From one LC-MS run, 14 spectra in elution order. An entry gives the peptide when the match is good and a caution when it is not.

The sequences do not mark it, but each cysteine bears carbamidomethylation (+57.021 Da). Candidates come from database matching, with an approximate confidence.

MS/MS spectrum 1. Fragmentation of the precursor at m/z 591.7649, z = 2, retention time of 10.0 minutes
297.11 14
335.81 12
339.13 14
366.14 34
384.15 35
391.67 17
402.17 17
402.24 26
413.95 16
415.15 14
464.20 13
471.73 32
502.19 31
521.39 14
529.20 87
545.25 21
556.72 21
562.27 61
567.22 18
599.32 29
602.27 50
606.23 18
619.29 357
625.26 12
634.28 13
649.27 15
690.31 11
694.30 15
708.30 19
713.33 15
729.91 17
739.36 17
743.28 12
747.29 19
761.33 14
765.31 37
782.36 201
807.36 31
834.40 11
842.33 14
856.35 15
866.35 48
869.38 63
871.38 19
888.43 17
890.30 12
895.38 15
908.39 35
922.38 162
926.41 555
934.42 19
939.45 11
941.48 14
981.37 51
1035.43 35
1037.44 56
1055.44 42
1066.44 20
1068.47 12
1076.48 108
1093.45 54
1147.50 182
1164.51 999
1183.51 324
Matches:
1. QQGSYGCLNR	confident
Mass error: -8.0 ppm; Bonds covered: 6 of 9; Stretches of unproven order: L8-R10
Labelled peaks:
y3+ +LNR 402.24
y4+ +C 562.27
y5+ +G 619.29
y6+ +Y 782.36
y7+ +S 869.38
y8+ +G 926.41
y4-NH3+ 545.25
y5-NH3+ 602.27
y8-H2O+ 908.39
y9-NH3+ 1037.44
b3-NH3+ 297.11
b4-NH3+ 384.15

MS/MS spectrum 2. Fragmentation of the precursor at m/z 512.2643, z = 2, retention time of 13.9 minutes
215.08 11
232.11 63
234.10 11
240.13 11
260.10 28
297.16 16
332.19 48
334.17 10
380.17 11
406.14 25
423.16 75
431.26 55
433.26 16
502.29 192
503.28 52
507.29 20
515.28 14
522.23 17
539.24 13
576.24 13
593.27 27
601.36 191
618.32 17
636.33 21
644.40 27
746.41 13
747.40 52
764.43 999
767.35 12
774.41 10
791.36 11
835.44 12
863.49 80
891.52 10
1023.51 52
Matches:
1. CVYVAVGQK	confident
Mass error: -7.7 ppm; Bonds covered: 6 of 8; Stretches of unproven order: G7-K9
Labelled peaks:
y3+ +GQK 332.19
y4+ +V 431.26
y5+ +A 502.29
y6+ +V 601.36
y7+ +Y 764.43
y8+ +V 863.49
b2+ +CV 260.10
b3+ +Y 423.16
b4+ +V 522.23
b5+ +A 593.27
y7-NH3+ 747.40
a2+ 232.11
parent+ 1023.51
internal-YVA 334.17

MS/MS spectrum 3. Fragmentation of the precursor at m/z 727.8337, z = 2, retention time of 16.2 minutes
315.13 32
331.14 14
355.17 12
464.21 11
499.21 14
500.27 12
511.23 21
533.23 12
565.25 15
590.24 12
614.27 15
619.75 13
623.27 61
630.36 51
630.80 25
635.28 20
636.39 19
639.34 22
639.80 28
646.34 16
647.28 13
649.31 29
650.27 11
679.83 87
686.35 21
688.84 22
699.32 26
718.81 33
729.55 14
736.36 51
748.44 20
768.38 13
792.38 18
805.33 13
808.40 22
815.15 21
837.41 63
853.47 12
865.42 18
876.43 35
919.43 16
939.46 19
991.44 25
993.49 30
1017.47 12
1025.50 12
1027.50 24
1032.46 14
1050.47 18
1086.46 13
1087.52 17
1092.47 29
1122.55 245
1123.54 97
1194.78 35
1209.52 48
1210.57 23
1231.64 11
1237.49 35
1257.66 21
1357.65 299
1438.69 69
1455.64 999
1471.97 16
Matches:
1. GTSSPSTTLSMTER	confident
Mass error: -13.1 ppm; Bonds covered: 8 of 13; Stretches of unproven order: T2-S4, S6-T7, T12-R14
Labelled peaks:
y5+ 623.27
y6+ +L 736.36
y7+ +T 837.41
y9+ +ST 1025.50
y10+ +P 1122.55
y13++ +TSS 699.32
b10+ 919.43
b11+ +M 1050.47
y12-H2O++ 639.80
b4-H2O+ 315.13
b6-H2O+ 499.21
b11-H2O+ 1032.46

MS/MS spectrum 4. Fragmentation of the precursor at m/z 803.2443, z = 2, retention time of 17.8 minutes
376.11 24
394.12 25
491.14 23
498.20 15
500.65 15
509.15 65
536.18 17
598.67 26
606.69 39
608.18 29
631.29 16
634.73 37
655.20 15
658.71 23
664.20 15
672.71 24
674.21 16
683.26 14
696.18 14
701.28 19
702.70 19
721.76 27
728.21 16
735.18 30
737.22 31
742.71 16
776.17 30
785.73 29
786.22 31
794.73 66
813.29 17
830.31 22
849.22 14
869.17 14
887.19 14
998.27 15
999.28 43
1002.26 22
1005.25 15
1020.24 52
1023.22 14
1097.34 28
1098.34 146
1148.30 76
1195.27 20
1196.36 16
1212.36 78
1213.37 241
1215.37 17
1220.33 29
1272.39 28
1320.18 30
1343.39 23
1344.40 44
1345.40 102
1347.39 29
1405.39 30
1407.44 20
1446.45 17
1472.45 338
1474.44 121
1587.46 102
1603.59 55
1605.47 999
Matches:
1. SNGQAGADEDVDMED plus an iron(III) ion in place of three protons (+52.911 Da), site not determined	probable
Labelled peaks:
y3+ +MED 394.12
y4+ +D 509.15
y6+ +D(+52.91)V 776.17
y8+ +DE 1020.24
y10+ +GA 1148.30
y12+ +QA 1347.39
b8+ 701.28
b10+ +ED(+52.91) 998.27
b11+ +V 1097.34
b12+ +D 1212.36
b13+ +M 1343.39
b14+ +E 1472.45
y4-H2O+ 491.14
y7-H2O+ 887.19
b6-NH3+ 498.20
b9-NH3+ 813.29
parent-NH3++ 794.73

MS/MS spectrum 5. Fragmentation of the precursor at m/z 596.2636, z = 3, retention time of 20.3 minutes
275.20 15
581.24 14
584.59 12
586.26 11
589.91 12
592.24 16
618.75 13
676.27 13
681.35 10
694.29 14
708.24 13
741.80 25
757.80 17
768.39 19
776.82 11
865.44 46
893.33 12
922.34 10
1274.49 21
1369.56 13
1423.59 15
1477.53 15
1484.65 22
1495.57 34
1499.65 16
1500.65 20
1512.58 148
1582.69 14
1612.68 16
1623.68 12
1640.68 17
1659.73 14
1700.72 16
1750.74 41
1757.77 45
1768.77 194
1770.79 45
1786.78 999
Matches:
1. ASQLLDGPSPSFSGDKK with an iron(III) ion in place of three protons (+52.911 Da) (unlocalised)	probable
Labelled peaks:
y6+ 681.35
y7+ +S 768.39
y8+ +P 865.44
y12+ 1274.49
y13++ +L 694.29
y14+ +L 1500.65
b9+ 922.34
b15+ 1512.58
b16+ +K 1640.68
y13-H2O+ 1369.56
b15-NH3+ 1495.57
a16+ 1612.68
parent+ 1786.78

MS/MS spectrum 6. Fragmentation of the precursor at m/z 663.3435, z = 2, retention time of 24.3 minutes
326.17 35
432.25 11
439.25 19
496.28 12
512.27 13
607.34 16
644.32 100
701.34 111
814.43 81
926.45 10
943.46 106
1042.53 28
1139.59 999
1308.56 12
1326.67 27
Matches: not identified

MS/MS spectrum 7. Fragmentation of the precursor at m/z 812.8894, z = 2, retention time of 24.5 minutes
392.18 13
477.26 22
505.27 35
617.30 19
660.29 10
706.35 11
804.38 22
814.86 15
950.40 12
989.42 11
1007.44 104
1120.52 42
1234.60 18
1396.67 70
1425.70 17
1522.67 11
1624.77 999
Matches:
1. LDYLLGEDHGTTYK	probable
Mass error: -8.5 ppm; Bonds covered: 5 of 13; Stretches of unproven order: L1-D2, G6-D8, H9-K14
Labelled peaks:
y6+ 706.35
y9+ +GED 1007.44
y10+ +L 1120.52
y11++ +L 617.30
y12+ +Y 1396.67
b3+ +LDY 392.18
b4+ +L 505.27
parent-NH3++ 804.38
parent+ 1624.77

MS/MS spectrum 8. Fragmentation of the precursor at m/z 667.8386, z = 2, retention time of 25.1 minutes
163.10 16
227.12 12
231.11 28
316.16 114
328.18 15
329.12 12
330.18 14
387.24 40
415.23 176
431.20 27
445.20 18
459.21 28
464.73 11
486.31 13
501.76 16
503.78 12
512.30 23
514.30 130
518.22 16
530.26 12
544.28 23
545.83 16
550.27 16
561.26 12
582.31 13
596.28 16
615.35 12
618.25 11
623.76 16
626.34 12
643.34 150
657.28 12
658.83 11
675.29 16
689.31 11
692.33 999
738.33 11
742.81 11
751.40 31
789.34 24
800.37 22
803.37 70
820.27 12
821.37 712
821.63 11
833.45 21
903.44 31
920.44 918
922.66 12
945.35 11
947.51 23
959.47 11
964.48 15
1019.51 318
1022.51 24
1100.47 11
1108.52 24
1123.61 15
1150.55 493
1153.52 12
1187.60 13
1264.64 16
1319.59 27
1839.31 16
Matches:
1. AIMVVEPEYQR	confident
Mass error: -5.5 ppm; Bonds covered: 5 of 10; Stretches of unproven order: A1-I2, P7-R11
Labelled peaks:
y5+ 692.33
y6+ +E 821.37
y7+ +V 920.44
y8+ +V 1019.51
y9+ +M 1150.55
b3+ +AIM 316.16
b4+ +V 415.23
b5+ +V 514.30
b6+ +E 643.34
y5-NH3+ 675.29
y6-H2O+ 803.37
a4+ 387.24
a6+ 615.35
parent-H2O++ 658.83
internal-MV 231.11
internal-PEYQ 518.22

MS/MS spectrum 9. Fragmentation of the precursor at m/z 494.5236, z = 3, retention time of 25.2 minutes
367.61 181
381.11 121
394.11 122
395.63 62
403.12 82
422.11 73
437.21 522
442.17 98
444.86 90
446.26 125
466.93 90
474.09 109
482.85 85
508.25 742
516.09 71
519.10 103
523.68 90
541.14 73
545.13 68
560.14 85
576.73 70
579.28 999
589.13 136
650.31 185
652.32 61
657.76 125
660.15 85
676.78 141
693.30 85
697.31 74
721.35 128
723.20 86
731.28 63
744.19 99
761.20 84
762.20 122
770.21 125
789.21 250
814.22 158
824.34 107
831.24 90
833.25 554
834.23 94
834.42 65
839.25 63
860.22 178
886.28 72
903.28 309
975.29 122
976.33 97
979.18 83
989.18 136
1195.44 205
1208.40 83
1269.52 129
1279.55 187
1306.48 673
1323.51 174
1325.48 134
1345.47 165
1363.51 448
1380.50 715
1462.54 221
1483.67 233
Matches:
1. TGEGYAEAAAAFDR with an iron(III) ion in place of three protons (+52.911 Da); the site is not settled	possible
Labelled peaks:
y3+ +FDR 437.21
y4+ +A 508.25
y5+ +A 579.28
y6+ +A 650.31
y7+ +A 721.35
y13+ 1380.50
b7+ 761.20
b9+ +AA 903.28
y8-NH3+ 886.28
y12-NH3+ 1306.48
b8-H2O+ 814.22

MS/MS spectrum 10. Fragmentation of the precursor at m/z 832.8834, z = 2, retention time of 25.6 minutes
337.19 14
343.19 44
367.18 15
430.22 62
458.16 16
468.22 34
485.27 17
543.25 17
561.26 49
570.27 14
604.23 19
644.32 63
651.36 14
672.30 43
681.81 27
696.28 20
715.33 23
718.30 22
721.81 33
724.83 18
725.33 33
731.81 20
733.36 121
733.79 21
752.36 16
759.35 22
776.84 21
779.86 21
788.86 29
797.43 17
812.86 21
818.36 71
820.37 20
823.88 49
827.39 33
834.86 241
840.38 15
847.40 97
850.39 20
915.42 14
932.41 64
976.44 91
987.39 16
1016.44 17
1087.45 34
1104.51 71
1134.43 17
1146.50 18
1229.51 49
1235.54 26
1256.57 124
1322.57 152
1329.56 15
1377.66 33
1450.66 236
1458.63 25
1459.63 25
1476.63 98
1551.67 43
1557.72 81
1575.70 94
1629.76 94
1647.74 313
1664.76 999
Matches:
1. LTQSMQENPHYFVA	confident
Mass error: -8.5 ppm; Bonds covered: 10 of 13; Stretches of unproven order: T2-Q3, P9-Y11
Labelled peaks:
y6+ 733.36
y7+ +N 847.40
y8+ +E 976.44
y9+ +Q 1104.51
y10+ +M 1235.54
y11+ +S 1322.57
y13+ +TQ 1551.67
b3+ +LTQ 343.19
b4+ +S 430.22
b5+ +M 561.26
b7+ +QE 818.36
b8+ +N 932.41
b11+ +PHY 1329.56
b12+ +F 1476.63
b13+ +V 1575.70
y9-NH3+ 1087.45
b5-H2O+ 543.25
b6-NH3+ 672.30
b12-H2O+ 1458.63
b12-NH3+ 1459.63
b13-H2O+ 1557.72
parent-H2O++ 823.88
parent+ 1664.76

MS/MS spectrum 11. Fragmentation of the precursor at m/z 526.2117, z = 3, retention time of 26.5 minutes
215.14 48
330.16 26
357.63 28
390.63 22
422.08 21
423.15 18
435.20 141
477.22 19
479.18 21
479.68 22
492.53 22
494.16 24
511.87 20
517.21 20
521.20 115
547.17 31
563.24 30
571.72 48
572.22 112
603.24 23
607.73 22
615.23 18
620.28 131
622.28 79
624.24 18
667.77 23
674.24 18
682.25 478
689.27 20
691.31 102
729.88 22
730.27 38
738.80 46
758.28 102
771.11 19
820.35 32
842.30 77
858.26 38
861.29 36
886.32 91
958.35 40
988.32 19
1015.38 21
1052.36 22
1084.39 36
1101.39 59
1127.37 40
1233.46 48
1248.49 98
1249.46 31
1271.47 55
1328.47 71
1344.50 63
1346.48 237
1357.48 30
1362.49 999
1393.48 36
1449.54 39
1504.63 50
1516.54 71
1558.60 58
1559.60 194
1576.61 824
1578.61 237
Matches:
1. TIDFINEAGQAGCK + an iron(III) ion in place of three protons (+52.911 Da) (site open)	possible
Labelled peaks:
y4+ 435.20
y6+ +GQ 620.28
y7+ +A 691.31
y9++ +NE(+52.91) 494.16
y11++ +FI 624.24
y12+ +D 1362.49
y13+++ +I 492.53
b2+ +TI 215.14
b7+ 886.32
y11-H2O++ 615.23
y12-H2O+ 1344.50
parent+ 1576.61

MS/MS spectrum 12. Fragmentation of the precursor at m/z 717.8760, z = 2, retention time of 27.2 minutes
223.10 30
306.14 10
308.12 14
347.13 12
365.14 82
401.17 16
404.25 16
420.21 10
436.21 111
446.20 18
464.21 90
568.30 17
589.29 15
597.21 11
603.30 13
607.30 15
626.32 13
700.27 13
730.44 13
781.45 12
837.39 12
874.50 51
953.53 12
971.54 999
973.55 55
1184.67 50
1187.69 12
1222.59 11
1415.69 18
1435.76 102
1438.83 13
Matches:
1. SYGGVPGSAAALGLSK	probable
Mass error: -9.7 ppm; Bonds covered: 7 of 15; Stretches of unproven order: S1-Y2, G7-S8, A9-L12, G13-K16
Labelled peaks:
y4+ 404.25
y8+ 730.44
y10+ +GS 874.50
y11+ +P 971.54
y14+ +GGV 1184.67
b3+ +SYG 308.12
b4+ +G 365.14
b5+ +V 464.21
y11-H2O+ 953.53
b4-H2O+ 347.13
b5-H2O+ 446.20
a2+ 223.10
a5+ 436.21

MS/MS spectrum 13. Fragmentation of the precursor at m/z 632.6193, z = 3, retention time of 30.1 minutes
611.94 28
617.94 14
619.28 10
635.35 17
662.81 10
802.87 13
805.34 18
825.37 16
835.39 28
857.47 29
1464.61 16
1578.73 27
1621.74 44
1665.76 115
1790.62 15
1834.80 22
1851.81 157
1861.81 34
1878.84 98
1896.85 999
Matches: no peptide assigned

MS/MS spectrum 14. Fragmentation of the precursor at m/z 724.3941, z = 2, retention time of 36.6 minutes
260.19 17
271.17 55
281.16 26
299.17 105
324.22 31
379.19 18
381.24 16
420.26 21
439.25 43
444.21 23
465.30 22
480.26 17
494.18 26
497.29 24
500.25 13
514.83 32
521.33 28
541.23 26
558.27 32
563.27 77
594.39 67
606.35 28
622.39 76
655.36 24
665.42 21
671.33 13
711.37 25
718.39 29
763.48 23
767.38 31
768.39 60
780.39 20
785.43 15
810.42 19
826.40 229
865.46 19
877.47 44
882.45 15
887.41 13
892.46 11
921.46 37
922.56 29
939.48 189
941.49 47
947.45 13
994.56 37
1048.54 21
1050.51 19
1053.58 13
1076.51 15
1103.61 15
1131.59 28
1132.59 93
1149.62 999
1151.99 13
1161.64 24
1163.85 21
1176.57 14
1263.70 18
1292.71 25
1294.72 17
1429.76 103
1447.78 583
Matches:
1. QGLPILDQSNLLH	probable
Mass error: -6.5 ppm; Bonds covered: 5 of 12; Stretches of unproven order: Q1-L3, P4-I5, Q8-L12
Labelled peaks:
y6+ 711.37
y7+ +D 826.40
y8+ +L 939.48
y10+ +PI 1149.62
b3+ +QGL 299.17
b6+ +PIL 622.39
b12+ 1292.71
y10-NH3+ 1132.59
b3-H2O+ 281.16
b4-NH3+ 379.19
b10-H2O+ 1048.54
a3+ 271.17
parent+ 1447.78
internal-LDQS 444.21

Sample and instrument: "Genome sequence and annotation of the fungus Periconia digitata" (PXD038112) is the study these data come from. Derived from Periconia digitata. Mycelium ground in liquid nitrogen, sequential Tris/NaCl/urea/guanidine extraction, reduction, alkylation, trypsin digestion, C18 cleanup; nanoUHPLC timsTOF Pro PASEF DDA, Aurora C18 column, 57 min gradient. Sample details: strain: Y3 (CNCM I-4278); material: mycelium. The protease here was trypsin. MS used: timsTOF Pro.